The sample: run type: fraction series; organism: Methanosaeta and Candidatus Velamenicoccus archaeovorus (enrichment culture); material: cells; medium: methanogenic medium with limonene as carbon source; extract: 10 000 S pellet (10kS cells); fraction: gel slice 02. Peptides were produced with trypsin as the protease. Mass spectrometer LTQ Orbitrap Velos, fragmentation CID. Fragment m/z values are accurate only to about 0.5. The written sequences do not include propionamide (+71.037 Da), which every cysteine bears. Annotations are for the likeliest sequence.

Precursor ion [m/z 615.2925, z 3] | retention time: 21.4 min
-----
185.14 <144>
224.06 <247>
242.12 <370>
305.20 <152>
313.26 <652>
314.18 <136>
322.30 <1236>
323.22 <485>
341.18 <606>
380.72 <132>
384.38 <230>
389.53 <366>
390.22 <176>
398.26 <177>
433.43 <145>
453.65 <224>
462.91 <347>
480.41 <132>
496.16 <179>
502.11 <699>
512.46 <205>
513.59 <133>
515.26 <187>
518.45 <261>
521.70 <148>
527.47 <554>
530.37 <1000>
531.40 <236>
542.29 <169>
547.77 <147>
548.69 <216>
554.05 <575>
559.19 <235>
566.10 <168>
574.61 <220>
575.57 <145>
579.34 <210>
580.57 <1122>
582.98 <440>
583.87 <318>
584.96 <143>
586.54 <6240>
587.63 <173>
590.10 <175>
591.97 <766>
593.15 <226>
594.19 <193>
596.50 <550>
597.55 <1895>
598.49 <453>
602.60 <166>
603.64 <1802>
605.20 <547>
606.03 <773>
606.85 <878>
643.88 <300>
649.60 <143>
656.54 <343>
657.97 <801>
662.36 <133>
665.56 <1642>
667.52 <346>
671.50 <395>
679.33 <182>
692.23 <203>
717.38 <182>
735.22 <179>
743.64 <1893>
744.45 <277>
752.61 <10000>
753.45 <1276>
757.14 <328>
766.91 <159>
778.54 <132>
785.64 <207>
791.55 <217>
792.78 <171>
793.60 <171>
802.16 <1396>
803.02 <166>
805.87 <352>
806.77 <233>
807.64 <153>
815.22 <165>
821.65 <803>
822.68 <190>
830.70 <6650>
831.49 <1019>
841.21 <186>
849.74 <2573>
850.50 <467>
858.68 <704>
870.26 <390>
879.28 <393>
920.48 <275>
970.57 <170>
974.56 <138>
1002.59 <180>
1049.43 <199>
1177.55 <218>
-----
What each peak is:
530.37 y5
667.52 y6
462.91 y8++
527.47 y9++
591.97 y10++
665.56 y11++
752.61 y12++
802.16 y13++
830.70 y14++
586.54 y15+++
242.12 b3
341.18 b4
920.48 b8
1177.55 b10
657.97 b11++
849.74 b15++
743.64 y12-H2O++
821.65 y14-H2O++
224.06 b3-H2O
580.57 b10-H2O++ or y15-H2O+++
531.40 y5 M+1
Candidates: {"SPGVCFEEEQHPTGKK": "99%"}
Monoisotopic mass: 1842.8570 Da
Precursor mass error: -0.7 ppm
Bonds covered: 11 of 15
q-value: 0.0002